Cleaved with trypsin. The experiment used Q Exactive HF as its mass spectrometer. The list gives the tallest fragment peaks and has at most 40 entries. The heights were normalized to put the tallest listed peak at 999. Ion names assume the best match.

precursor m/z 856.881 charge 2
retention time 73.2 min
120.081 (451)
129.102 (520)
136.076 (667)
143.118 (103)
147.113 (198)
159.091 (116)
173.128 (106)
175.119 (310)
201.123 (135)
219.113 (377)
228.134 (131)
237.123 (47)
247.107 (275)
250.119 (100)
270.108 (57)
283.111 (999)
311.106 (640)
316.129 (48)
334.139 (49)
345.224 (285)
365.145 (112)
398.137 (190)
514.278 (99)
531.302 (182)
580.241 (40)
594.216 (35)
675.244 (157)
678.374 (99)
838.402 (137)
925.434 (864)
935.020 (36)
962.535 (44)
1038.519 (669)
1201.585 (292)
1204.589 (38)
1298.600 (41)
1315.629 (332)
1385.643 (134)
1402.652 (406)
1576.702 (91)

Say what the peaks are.
a2 = 283.111, y7 = 925.434, y8 = 1038.519, immonium Y = 136.076, b2 = 311.106, immonium F = 120.081, y11 = 1402.652, y10 = 1315.629, y1 = 175.119, y9 = 1201.585, y3 = 345.224, b2-CH4SO = 247.107, b3 = 398.137, y4 = 531.302, b5 = 675.244, y6 = 838.402, internal-LS = 201.123, immonium W = 159.091, internal-YSN = 365.145, internal-LS-CO = 173.128, y4-NH3 = 514.278, y5 = 678.374, b3-CH4SO = 334.139, y10-NH3 = 1298.600

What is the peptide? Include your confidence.
M[Oxidation]YSNYLSC[Carbamidomethyl]FWGLR, very strong

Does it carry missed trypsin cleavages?
Zero.